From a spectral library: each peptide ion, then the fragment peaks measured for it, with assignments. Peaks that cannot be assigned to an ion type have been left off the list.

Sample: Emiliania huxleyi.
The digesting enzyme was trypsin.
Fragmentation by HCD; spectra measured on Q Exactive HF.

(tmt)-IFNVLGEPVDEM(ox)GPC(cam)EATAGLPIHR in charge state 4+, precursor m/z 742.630
{1002.583, 5} = b7
{935.544, 10} = y9
{873.539, 7} = b6
{864.506, 10} = y8
{816.519, 7} = b5
{763.458, 8} = y7
{703.435, 61} = b4
{692.421, 13} = y6
{675.439, 16} = a4
{604.366, 100} = b3
{576.372, 8} = a3
{522.315, 40} = y4
{505.288, 5} = y4-NH3
{490.323, 21} = b2
{387.134, 5} = int. PC(cam)E
{343.255, 29} = b1
{315.260, 14} = a1
{312.178, 9} = y2
{312.156, 13} = int. PVD
{295.152, 4} = y2-NH3
{284.124, 5} = int. GEP
{261.661, 6} = y4²⁺
{258.091, 5} = int. PC(cam)
{230.171, 63} = intact tag
{230.114, 4} = int. TAG
{197.129, 7} = int. PV
{187.072, 14} = int. GE
{175.119, 29} = y1
{171.113, 7} = int. LG
{169.134, 25} = int. PV-CO
{155.082, 5} = int. GP
{143.118, 5} = int. LG-CO
{120.081, 27} = imm. F
{110.072, 16} = imm. H
{102.056, 11} = imm. E
Probability correct: 0.99